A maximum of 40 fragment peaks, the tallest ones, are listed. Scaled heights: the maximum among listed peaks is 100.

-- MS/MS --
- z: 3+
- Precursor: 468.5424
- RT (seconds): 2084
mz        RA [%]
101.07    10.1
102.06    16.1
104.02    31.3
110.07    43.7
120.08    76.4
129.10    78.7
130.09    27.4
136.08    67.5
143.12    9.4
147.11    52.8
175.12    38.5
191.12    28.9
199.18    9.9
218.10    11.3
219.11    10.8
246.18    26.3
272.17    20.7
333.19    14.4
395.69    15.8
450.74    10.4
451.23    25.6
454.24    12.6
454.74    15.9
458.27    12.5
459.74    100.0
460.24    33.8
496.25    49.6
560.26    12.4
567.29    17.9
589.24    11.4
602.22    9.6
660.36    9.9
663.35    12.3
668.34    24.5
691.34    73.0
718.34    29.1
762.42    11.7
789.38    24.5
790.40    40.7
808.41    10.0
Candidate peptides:
1. C[+71.0371]ASQAGM[+15.9949]TAYGTR | moderate
Neutral mass: 1402.605 Da
Marked peaks:
- y1, 175.12
- y3, 333.19
- y4, 496.25
- y5, 567.29
- y6, 668.34
- b6, 589.24
- a2, 218.10
- imm. Q, 101.07
- imm. Y, 136.08

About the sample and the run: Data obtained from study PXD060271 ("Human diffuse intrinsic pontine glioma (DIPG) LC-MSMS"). The material is from Homo sapiens. The proteins were cleaved with trypsin. Acquisition: HCD on Q Exactive HF.